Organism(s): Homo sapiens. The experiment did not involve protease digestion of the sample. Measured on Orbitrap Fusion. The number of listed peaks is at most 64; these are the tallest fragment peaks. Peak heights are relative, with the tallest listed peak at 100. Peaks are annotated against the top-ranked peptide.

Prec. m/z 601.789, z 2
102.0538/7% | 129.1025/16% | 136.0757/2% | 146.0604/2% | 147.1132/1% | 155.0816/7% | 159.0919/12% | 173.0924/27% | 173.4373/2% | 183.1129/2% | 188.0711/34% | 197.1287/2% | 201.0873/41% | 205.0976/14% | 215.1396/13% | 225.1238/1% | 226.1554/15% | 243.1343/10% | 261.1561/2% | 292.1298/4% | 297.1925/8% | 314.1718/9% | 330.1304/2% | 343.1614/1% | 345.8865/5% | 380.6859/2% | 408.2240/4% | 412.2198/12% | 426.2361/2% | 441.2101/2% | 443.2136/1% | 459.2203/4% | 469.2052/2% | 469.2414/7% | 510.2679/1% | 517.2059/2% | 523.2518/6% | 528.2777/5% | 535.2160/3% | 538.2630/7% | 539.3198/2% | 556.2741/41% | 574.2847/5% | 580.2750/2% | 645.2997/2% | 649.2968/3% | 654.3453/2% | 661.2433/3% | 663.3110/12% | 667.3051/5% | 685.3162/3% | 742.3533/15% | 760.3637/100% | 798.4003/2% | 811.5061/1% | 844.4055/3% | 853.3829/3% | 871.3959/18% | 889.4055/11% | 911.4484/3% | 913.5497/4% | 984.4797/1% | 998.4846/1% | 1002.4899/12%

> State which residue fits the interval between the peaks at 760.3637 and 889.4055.
Here the gap is 129.0418, a match for glutamate (E) with its residue mass of 129.0426.

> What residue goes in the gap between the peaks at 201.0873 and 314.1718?
A residue mass of 113.0841, that of leucine or isoleucine (L/I), matches the observed gap of 113.0845.

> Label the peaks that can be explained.
| m/z | ion |
|---|---|
| 205.0976 | y1 +W |
| 292.1298 | y2 +S |
| 535.2160 | y5 +ADG |
| 663.3110 | y6 +K |
| 760.3637 | y7 +P |
| 380.6859 | y7 2+ |
| 889.4055 | y8 +E |
| 1002.4899 | y9 +I |
| 201.0873 | b2 +AE |
| 314.1718 | b3 +I |
| 443.2136 | b4 +E |
| 911.4484 | b9 |
| 998.4846 | b10 +S |
| 517.2059 | y5-H2O |
| 645.2997 | y6-H2O |
| 742.3533 | y7-H2O |
| 871.3959 | y8-H2O |
| 984.4797 | y9-H2O |
| 173.0924 | a2 |
| 215.1396 | EI-CO internal |
| 225.1238 | EI-H2O internal |
| 226.1554 | PK internal |
| 243.1343 | EI internal |
| 297.1925 | PKA internal |
| 412.2198 | PKAD internal |
| 426.2361 | EPKA internal |
| 469.2414 | PKADG internal |
| 556.2741 | PKADGS internal |
| 102.0538 | E immonium |
| 159.0919 | W immonium |

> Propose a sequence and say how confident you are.
AEIEPKADGSW (0.99)

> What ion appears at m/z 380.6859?
m/z 380.6859: y7 2+, the last 7 residues (PKADGSW), charge 2+.

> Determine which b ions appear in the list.
b2, b3, b4, b9 and b10.